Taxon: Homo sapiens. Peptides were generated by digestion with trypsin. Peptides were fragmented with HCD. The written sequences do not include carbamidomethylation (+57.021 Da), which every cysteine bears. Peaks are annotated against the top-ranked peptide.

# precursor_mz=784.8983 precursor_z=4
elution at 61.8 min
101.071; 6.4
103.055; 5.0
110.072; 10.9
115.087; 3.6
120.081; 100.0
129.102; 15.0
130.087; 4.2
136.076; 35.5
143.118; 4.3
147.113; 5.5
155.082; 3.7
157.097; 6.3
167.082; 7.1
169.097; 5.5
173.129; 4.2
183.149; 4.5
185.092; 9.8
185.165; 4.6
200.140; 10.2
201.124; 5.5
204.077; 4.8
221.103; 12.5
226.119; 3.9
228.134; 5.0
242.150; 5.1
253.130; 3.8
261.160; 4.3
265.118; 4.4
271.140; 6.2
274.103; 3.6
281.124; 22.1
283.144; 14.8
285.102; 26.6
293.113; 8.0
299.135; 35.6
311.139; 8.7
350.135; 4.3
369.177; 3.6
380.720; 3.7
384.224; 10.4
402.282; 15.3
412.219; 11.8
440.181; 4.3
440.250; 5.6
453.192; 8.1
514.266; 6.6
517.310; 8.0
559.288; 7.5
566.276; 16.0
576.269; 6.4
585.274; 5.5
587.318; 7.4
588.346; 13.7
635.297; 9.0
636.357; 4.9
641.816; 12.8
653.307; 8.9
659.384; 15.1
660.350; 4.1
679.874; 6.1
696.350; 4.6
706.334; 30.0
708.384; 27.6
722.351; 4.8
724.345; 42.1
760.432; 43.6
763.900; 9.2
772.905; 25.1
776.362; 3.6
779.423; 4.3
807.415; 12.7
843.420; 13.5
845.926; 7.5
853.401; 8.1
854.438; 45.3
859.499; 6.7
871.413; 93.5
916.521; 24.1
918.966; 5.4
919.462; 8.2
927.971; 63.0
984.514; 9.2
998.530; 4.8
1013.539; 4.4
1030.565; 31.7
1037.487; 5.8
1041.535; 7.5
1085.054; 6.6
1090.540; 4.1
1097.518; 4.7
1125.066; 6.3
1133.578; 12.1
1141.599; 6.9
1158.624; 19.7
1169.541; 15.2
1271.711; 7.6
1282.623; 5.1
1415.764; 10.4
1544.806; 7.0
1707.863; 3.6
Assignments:
147.113 → y1
402.282 → y3
517.310 → y4
588.346 → y5
659.384 → y6
760.432 → y7
380.720 → y7^2+
859.499 → y8
916.521 → y9
1030.565 → y10
1158.624 → y11
1271.711 → y12
636.357 → y12^2+
679.874 → y13^2+
1415.764 → y14
708.384 → y14^2+
1544.806 → y15
772.905 → y15^2+
1707.863 → y16
854.438 → y16^2+
927.971 → y17^2+
984.514 → y18^2+
1041.535 → y19^2+
1085.054 → y20^2+
1133.578 → y21^2+
285.102 → b2
453.192 → b4
566.276 → b5
653.307 → b6
724.345 → b7
871.413 → b8
1169.541 → b11
585.274 → b11^2+
1282.623 → b12
641.816 → b12^2+
129.102 → y1-H2O
130.087 → y1-NH3
1013.539 → y10-NH3
1141.599 → y11-NH3
763.900 → y15-H2O^2+
845.926 → y16-NH3^2+
918.966 → y17-H2O^2+
919.462 → y17-NH3^2+
1125.066 → y21-NH3^2+
221.103 → b2-CH4SO
635.297 → b6-H2O
660.350 → b7-CH4SO
706.334 → b7-H2O
807.415 → b8-CH4SO
853.401 → b8-H2O
1037.487 → b10-H2O
576.269 → b11-H2O^2+
696.350 → a7
843.420 → a8
157.097 → int(GV)
167.082 → int(PS-H2O)
169.097 → int(PA)
173.129 → int(LS-CO)
185.092 → int(PS)
200.140 → int(NI-CO)
201.124 → int(LS)
228.134 → int(NI)
242.150 → int(LQ)
261.160 → int(IF)
265.118 → int(YE-CO)
271.140 → int(NGV)
274.103 → int(EGS)
281.124 → int(PSN-H2O)
283.144 → int(FY-CO)
293.113 → int(YE)
299.135 → int(PSN)
311.139 → int(FY)
350.135 → int(YEG)
412.219 → int(PSNI)
440.181 → int(FYE)
440.250 → int(PALSA)
559.288 → int(PSNIF)
587.318 → int(PALSAF)
722.351 → int(PSNIFY)
101.071 → Imm-Q
110.072 → Imm-H
120.081 → Imm-F
136.076 → Imm-Y
Likeliest peptide: M[Oxidation]HPALSAFPSNIFYEGSLQNGVTAADRVK, 99%
Formula: C139H214N38O43S; Calculated monoisotopic mass: 3135.5448 Da; Cleavages seen: 25 of 28; Protein match: Regulator of nonsense transcripts 1 (UPF1, Q92900); Residues: 715-743; Measured neutral mass: 3135.564 Da; Stretches of unproven order: M1-H2, P3-A4, R27-V28